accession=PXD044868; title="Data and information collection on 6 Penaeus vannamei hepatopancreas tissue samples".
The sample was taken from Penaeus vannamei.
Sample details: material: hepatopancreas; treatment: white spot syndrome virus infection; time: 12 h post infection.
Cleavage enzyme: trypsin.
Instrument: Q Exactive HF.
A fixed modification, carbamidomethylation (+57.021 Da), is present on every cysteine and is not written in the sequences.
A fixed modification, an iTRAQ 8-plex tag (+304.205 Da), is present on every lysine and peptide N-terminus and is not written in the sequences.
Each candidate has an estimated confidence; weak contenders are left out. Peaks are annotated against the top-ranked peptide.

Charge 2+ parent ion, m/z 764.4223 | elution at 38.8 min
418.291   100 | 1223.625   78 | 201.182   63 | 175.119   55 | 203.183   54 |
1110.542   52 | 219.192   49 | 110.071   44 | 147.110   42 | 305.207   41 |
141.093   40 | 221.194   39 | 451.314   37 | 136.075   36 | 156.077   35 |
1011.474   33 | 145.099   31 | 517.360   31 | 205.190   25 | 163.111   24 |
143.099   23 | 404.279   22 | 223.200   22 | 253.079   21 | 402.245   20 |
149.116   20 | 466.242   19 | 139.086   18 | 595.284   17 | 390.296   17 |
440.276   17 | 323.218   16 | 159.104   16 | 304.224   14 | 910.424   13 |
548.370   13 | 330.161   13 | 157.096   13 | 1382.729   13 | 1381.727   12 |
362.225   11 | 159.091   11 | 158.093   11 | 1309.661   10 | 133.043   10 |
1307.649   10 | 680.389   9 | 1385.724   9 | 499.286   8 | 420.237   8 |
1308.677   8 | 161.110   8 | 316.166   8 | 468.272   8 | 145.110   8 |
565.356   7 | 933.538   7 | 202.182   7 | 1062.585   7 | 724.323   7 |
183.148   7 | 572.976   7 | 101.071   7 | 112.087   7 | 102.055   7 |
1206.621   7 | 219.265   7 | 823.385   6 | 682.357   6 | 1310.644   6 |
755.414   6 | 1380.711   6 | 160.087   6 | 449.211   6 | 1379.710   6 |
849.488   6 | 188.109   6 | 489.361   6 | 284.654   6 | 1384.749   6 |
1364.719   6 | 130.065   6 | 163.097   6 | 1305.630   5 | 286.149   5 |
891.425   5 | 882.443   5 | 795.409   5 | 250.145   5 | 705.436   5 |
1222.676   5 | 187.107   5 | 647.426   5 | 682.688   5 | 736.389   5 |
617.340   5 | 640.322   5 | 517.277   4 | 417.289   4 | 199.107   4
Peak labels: {"175.119": "y1 +R", "466.242": "y3 +YQ", "595.284": "y4 +E", "724.323": "y5 +E", "823.385": "y6 +V", "910.424": "y7 +S", "1011.474": "y8 +T", "1110.542": "y9 +V", "418.291": "b1 +L", "517.360": "b2 +V", "705.436": "b4 +TS", "933.538": "b6 +VE", "1062.585": "b7 +E", "158.093": "y1-17", "286.149": "y2-17", "449.211": "y3-17", "390.296": "a1", "489.361": "a2", "755.414": "precursor-18(2+)", "101.071": "immonium Q", "102.055": "immonium E", "112.087": "immonium R-17", "136.075": "immonium Y"}
Call: LVTSVEEYQR [confident, 99%]
PTMs: only the fixed ones
Calculated mass: 1526.8247 Da
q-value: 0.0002
From protein: Putative von Willebrand factor A domain-containing protein 7 (C7M84_010982, A0A3R7NYX3)
Residues whose order the peaks leave open: Y8-Q9